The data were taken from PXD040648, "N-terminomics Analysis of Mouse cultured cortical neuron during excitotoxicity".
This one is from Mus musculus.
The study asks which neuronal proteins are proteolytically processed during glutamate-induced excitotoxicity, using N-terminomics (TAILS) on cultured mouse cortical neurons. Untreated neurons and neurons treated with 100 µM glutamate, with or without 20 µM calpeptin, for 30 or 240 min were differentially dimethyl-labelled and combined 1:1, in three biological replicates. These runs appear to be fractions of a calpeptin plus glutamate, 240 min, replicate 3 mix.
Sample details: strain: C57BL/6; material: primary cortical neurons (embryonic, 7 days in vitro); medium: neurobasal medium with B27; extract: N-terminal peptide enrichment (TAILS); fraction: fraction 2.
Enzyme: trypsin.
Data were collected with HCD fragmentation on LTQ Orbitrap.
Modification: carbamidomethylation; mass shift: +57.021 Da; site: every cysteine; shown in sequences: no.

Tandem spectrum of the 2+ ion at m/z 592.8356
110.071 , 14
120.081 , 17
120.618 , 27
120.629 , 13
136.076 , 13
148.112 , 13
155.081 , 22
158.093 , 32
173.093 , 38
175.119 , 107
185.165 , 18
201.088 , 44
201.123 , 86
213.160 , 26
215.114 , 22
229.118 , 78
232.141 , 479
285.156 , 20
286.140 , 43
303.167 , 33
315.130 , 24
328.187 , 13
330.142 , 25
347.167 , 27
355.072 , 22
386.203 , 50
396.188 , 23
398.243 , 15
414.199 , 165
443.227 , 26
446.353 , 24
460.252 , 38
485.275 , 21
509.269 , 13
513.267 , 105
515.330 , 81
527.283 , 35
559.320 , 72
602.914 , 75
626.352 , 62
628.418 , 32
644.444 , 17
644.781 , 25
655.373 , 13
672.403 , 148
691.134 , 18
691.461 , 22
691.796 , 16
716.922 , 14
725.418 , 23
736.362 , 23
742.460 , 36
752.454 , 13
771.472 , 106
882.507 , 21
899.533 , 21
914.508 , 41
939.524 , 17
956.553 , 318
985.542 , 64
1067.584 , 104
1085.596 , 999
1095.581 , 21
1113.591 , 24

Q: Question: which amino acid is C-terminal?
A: R (arginine).

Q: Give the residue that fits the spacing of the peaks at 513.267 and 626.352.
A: Spacing 113.085 -> leucine or isoleucine (L/I), residue mass 113.084.

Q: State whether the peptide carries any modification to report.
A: The answer is yes: dimethylation on the N-terminus.

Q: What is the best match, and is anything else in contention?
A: [Dimethyl]-AEGQVLVLDGR (90%)

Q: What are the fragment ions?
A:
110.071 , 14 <n/a>
120.081 , 17 <n/a>
120.618 , 27 <n/a>
120.629 , 13 <n/a>
136.076 , 13 <n/a>
148.112 , 13 <n/a>
155.081 , 22 <n/a>
158.093 , 32 <y1-NH3>
173.093 , 38 <n/a>
175.119 , 107 <y1>
185.165 , 18 <int. VL-CO>
201.088 , 44 <n/a>
201.123 , 86 <a2>
213.160 , 26 <int. VL>
215.114 , 22 <y2-NH3>
229.118 , 78 <b2>
232.141 , 479 <y2>
285.156 , 20 <int. GQV>
286.140 , 43 <b3>
303.167 , 33 <n/a>
315.130 , 24 <int. EGQ>
328.187 , 13 <int. VLD>
330.142 , 25 <y3-NH3>
347.167 , 27 <y3>
355.072 , 22 <n/a>
386.203 , 50 <a4>
396.188 , 23 <b4-H2O>
398.243 , 15 <int. GQVL>
414.199 , 165 <b4>
443.227 , 26 <y4-NH3>
446.353 , 24 <n/a>
460.252 , 38 <y4>
485.275 , 21 <a5>
509.269 , 13 <n/a>
513.267 , 105 <b5>
515.330 , 81 <n/a>
527.283 , 35 <n/a>
559.320 , 72 <y5>
602.914 , 75 <n/a>
626.352 , 62 <b6>
628.418 , 32 <n/a>
644.444 , 17 <n/a>
644.781 , 25 <n/a>
655.373 , 13 <y6-NH3>
672.403 , 148 <y6>
691.134 , 18 <n/a>
691.461 , 22 <n/a>
691.796 , 16 <n/a>
716.922 , 14 <n/a>
725.418 , 23 <b7>
736.362 , 23 <n/a>
742.460 , 36 <n/a>
752.454 , 13 <n/a>
771.472 , 106 <y7>
882.507 , 21 <y8-NH3>
899.533 , 21 <y8>
914.508 , 41 <n/a>
939.524 , 17 <y9-NH3>
956.553 , 318 <y9>
985.542 , 64 <n/a>
1067.584 , 104 <y10-H2O>
1085.596 , 999 <y10>
1095.581 , 21 <n/a>
1113.591 , 24 <n/a>

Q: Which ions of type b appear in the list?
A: b2, b3, b4, b5, b6 and b7.

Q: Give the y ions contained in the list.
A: y1, y2, y3, y4, y5, y6, y7, y8, y9 and y10.